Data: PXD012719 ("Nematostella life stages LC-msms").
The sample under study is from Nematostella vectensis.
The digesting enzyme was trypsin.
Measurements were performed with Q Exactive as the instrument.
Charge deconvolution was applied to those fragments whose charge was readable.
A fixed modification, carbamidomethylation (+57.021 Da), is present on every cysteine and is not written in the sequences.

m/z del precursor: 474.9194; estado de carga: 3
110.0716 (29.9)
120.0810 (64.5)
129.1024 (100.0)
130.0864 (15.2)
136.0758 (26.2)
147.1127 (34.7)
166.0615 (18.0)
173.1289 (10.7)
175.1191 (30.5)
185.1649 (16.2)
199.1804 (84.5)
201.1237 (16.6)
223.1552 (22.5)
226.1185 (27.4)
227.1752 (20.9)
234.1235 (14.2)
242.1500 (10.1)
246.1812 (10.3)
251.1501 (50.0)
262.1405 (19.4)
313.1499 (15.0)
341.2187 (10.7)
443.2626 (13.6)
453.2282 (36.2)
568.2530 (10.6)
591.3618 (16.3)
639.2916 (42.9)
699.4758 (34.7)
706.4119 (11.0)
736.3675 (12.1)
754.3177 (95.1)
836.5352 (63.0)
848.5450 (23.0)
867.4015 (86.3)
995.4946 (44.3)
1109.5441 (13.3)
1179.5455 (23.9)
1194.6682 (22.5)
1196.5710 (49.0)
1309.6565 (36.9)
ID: ILSNKLDADMFR [confident]
Modified residues: none
Molecular formula: C62H103N17O19S
Calculated mass: 1421.7337 Da
Error: +1.9 ppm
Intensity explained: 53%
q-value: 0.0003
From protein: RNA-polymerase II-associated protein 3-like C-terminal domain-containing protein (NEMVEDRAFT_v1g248100, A7SYL2)
Protein positions: 1001-1012
Species: Nematostella vectensis
Residues whose order the peaks leave open: M10-F11
Ions assigned: 120.0810 immonium F; 173.1289 internal LS-CO; 175.1191 y1; 199.1804 a2; 201.1237 internal LS; 227.1752 b2; 443.2626 internal LSNK; 453.2282 y3; 568.2530 y4; 639.2916 y5; 754.3177 y6; 867.4015 y7; 995.4946 y8; 1109.5441 y9; 1179.5455 y10-NH3; 1196.5710 y10; 1309.6565 y11